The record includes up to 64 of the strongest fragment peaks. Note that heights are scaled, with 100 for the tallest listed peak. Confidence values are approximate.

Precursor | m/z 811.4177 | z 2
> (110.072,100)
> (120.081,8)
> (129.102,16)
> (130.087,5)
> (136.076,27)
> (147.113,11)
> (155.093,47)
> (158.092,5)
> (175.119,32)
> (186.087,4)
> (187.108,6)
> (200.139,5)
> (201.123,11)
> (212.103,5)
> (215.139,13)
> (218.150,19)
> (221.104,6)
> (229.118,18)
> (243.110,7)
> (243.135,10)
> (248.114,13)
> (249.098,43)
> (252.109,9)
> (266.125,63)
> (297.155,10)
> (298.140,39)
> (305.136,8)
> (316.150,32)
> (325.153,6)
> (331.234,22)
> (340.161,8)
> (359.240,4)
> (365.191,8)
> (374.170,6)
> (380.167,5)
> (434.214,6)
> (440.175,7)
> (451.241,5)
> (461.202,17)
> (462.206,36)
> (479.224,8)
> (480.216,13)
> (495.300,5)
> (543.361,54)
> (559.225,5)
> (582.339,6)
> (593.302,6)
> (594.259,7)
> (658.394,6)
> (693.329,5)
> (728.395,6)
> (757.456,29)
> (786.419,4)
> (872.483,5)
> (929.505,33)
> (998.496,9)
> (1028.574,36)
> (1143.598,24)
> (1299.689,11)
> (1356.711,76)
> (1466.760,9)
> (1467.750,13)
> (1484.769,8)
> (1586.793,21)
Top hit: HQGGVDVGDVDALALR
P(correct): 99%
Modifications: none | Theoretical neutral mass: 1620.8220 Da | Matched intensity: 58% | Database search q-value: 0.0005 | Observed mass: 1620.821 Da | Order not fixed by the main ion series: A12-L13, A14-L15
Matched peaks: immonium H (110.072), y1-NH3 (158.092), y1 (175.119), QG internal (186.087), QGG internal (243.110), b2-H2O (248.114), b2-NH3 (249.098), b2 (266.125), b3-H2O (305.136), y3 (359.240), b4 (380.167), b5-NH3 (462.206), y5 (543.361), b6 (594.259), y6 (658.394), b7 (693.329), y7 (757.456), y8 (872.483), y9 (929.505), y10 (1028.574), y11 (1143.598), y13 (1299.689), y14 (1356.711), y15-H2O (1466.760), y15-NH3 (1467.750), y15 (1484.769)

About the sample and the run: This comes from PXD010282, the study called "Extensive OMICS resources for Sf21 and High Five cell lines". Species listed for the study: Spodoptera frugiperda and Trichoplusia ni. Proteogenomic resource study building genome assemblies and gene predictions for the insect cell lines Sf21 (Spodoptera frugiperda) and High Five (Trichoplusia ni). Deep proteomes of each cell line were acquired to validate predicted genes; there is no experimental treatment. Sample conditions: strain: Sf21; material: cells; extract: tryptic peptides, high pH reversed-phase prefractionated; method: MaxQuant Andromeda peak list, HCD FTMS. The protein sample was treated with trypsin for digestion. The software merged each recognised isotope cluster into one peak at charge 1.